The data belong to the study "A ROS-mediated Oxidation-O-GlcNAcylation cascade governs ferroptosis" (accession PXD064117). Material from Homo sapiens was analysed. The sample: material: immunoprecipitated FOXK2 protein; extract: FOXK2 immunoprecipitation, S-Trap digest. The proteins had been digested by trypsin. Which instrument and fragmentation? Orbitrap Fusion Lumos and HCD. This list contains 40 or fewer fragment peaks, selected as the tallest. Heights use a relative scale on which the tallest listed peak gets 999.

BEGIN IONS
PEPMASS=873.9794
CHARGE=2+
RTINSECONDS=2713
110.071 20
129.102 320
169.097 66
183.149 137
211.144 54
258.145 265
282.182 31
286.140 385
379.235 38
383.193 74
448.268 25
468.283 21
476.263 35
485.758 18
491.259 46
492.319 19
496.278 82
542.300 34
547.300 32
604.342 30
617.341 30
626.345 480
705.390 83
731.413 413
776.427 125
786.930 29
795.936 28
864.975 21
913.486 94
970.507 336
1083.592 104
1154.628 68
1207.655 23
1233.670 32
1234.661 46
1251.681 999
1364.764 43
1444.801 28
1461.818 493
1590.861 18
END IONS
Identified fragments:
110.071 immonium H
129.102 a1
169.097 int. PA
183.149 int. PI-CO
211.144 int. PI
258.145 a2
282.182 int. IPA
286.140 b2
379.235 int. PIPA
383.193 b3
468.283 a4
476.263 int. PAIGH
485.758 y10 2+
491.259 y5
492.319 int. PIPAI
496.278 b4
542.300 y11 2+
547.300 int. PAIGHA
604.342 y6
617.341 y13-H2O 2+
626.345 y13 2+
705.390 y7
731.413 y15 2+
776.427 y8
786.930 b16 2+
795.936 y16 2+
864.975 precursor-H2O 2+
913.486 y9
970.507 y10
1083.592 y11
1154.628 y12
1233.670 y13-H2O
1234.661 y13-NH3
1251.681 y13
1364.764 y14
1444.801 y15-NH3
1461.818 y15
1590.861 y16
First choice: [Carbamidomethyl]-VEPIPAIGHATLGTASR
ID confidence: medium